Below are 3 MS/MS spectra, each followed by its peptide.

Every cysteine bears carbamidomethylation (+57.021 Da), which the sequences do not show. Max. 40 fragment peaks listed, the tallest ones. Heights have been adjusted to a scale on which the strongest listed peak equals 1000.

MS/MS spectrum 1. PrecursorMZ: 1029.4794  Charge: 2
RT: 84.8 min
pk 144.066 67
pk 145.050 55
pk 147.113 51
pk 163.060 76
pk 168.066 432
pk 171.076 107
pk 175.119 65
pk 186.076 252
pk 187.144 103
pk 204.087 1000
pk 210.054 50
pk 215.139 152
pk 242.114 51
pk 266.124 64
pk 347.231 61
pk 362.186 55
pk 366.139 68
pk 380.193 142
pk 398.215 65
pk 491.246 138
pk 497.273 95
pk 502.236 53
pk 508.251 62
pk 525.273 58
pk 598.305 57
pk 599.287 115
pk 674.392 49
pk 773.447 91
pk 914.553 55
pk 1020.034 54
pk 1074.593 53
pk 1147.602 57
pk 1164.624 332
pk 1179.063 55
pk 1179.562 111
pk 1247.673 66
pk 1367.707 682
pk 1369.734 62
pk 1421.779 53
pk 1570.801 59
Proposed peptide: TLVFN[Glycan:HexNAc2Hex3]VTQDK selected as M+1 [90%]
Explained intensity: 64%; Measured neutral mass: 2056.944 Da (M+1 peak)
Peak labels: 147.113 y1 +K | 491.246 y4 +TQD | 215.139 b2 +TL | 674.392 b6 | 187.144 a2 | 144.066 HexNAc fragment oxonium | 168.066 HexNAc-2H2O oxonium | 186.076 HexNAc-H2O oxonium | 204.087 HexNAc oxonium | 366.139 HexHexNAc oxonium | 1164.624 Y0 | 1367.707 Y1 | 1570.801 Y2

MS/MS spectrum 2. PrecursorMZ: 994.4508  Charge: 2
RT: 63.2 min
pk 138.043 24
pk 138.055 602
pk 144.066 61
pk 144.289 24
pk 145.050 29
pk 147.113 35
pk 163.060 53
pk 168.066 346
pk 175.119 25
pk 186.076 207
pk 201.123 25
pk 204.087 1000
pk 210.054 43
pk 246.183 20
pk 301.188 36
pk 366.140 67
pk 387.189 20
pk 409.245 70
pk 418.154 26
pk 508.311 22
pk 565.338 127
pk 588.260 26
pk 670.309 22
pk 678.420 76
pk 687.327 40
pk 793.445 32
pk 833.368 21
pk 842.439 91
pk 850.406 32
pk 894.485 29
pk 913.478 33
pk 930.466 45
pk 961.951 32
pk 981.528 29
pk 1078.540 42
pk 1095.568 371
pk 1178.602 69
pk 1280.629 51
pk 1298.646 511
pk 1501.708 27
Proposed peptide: N[Glycan:HexNAc2Hex3]STDIGVYVK [90%]
Error: +4.5 ppm; Explained intensity: 86%; Measured neutral mass: 1986.887 Da
Peak labels: 147.113 y1 +K | 246.183 y2 +V | 409.245 y3 +Y | 508.311 y4 +V | 565.338 y5 +G | 678.420 y6 +I | 793.445 y7 +D | 894.485 y8 +T | 981.528 y9 +S | 418.154 b4 | 588.260 b6 +IG | 687.327 b7 +V | 850.406 b8 +Y | 670.309 b7-NH3 | 833.368 b8-NH3 | 138.055 HexNAc fragment oxonium | 144.066 HexNAc fragment oxonium | 168.066 HexNAc-2H2O oxonium | 186.076 HexNAc-H2O oxonium | 204.087 HexNAc oxonium | 366.140 HexHexNAc oxonium | 1095.568 Y0 | 1298.646 Y1 | 1501.708 Y2 | 387.189 int. TDIG

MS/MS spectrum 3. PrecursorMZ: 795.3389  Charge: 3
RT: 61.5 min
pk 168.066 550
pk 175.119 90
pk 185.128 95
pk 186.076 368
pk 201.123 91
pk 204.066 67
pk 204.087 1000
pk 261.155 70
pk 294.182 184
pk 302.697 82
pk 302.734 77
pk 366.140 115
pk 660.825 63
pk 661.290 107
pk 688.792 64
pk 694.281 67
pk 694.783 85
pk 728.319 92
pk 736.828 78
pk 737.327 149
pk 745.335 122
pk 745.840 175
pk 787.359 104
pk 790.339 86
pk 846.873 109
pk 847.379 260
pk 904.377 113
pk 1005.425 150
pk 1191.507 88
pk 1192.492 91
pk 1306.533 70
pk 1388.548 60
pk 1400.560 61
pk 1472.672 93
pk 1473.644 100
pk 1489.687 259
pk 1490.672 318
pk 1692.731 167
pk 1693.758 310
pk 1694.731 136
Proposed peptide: IAN[Glycan:HexNAc2Hex3]WTNEHDDFK selected as M+2 [90%]
Explained intensity: 63%; Measured neutral mass: 2382.995 Da (M+2 peak)
Peak labels: 294.182 y2 +FK | 661.290 y5 +HDD | 790.339 y6 +E | 904.377 y7 +N | 1005.425 y8 +T | 1191.507 y9 +W | 688.792 y11^2+ +AN | 185.128 b2 +IA | 168.066 HexNAc-2H2O oxonium | 186.076 HexNAc-H2O oxonium | 204.087 HexNAc oxonium | 366.140 HexHexNAc oxonium | 745.335 Y0^2+ | 846.873 Y1^2+ | 1489.687 Y0 | 1692.731 Y1 | 745.840 Y0^2+ M+1 | 847.379 Y1^2+ M+1

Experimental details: The study covers Caenorhabditis elegans and Homo sapiens. Protein digestion was performed with trypsin. Instrument: Q Exactive HF (fragmentation by HCD).